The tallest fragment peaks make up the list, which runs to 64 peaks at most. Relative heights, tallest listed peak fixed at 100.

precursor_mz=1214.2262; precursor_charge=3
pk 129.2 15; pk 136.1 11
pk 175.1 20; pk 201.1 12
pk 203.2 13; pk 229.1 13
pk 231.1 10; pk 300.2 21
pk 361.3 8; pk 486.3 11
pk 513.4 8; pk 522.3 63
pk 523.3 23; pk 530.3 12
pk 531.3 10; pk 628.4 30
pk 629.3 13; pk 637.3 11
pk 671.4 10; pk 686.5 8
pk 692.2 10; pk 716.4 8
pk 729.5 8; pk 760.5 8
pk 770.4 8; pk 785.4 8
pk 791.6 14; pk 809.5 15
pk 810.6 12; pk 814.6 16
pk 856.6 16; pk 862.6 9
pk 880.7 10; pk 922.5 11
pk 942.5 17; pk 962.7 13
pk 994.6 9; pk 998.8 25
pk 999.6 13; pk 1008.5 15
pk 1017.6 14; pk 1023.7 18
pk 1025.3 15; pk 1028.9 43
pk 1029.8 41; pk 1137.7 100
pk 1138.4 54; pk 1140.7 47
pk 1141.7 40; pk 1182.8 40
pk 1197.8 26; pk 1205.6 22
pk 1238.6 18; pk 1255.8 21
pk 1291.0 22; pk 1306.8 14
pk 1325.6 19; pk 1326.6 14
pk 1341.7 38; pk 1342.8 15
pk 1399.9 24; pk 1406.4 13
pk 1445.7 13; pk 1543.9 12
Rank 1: TEPMAWNETADLGLDIGAQGEALGYRQ[+0.9840]DDPSYR (prob. 45%) / TEPMAWNETADLGLDIGAQ[+0.9840]GEALGYRQDDPSYR (prob. 30%)
Too few site-determining ions to place the modification firmly.
Annotation (best match):
pk 129.2 15 [?]; pk 136.1 11 [imm Y]
pk 175.1 20 [y1+]; pk 201.1 12 [?]
pk 203.2 13 [a2+]; pk 229.1 13 [?]
pk 231.1 10 [b2+]; pk 300.2 21 [a3+]
pk 361.3 8 [?]; pk 486.3 11 [?]
pk 513.4 8 [b5-NH3+]; pk 522.3 63 [y4+]
pk 523.3 23 [y4+ iso1]; pk 530.3 12 [b5+]
pk 531.3 10 [?]; pk 628.4 30 [?]
pk 629.3 13 [?]; pk 637.3 11 [y5+]
pk 671.4 10 [?]; pk 686.5 8 [?]
pk 692.2 10 [?]; pk 716.4 8 [b6+]
pk 729.5 8 [?]; pk 760.5 8 [?]
pk 770.4 8 [?]; pk 785.4 8 [?]
pk 791.6 14 [?]; pk 809.5 15 [?]
pk 810.6 12 [?]; pk 814.6 16 [y14++]
pk 856.6 16 [?]; pk 862.6 9 [?]
pk 880.7 10 [?]; pk 922.5 11 [?]
pk 942.5 17 [y17++ or b8-NH3+]; pk 962.7 13 [?]
pk 994.6 9 [?]; pk 998.8 25 [y18++ or b19-H2O++]
pk 999.6 13 [?]; pk 1008.5 15 [?]
pk 1017.6 14 [?]; pk 1023.7 18 [?]
pk 1025.3 15 [?]; pk 1028.9 43 [?]
pk 1029.8 41 [?]; pk 1137.7 100 [y31+++]
pk 1138.4 54 [?]; pk 1140.7 47 [?]
pk 1141.7 40 [?]; pk 1182.8 40 [?]
pk 1197.8 26 [?]; pk 1205.6 22 [?]
pk 1238.6 18 [?]; pk 1255.8 21 [y23++]
pk 1291.0 22 [y24++]; pk 1306.8 14 [?]
pk 1325.6 19 [?]; pk 1326.6 14 [?]
pk 1341.7 38 [y25++]; pk 1342.8 15 [?]
pk 1399.9 24 [?]; pk 1406.4 13 [y26++]
pk 1445.7 13 [?]; pk 1543.9 12 [?]

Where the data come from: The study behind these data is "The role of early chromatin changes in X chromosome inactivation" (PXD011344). Species of origin: Mus musculus. Conditions of this sample: strain: TX1072 female embryonic stem cell line or derived clone; material: embryonic stem cell nuclear extract; extract: anti-FLAG immunoprecipitation, on-bead digest. Cleavage enzyme: trypsin. MS instrument: Orbitrap Fusion | fragmentation: HCD. The fragment scans are low resolution (about ±0.5 m/z).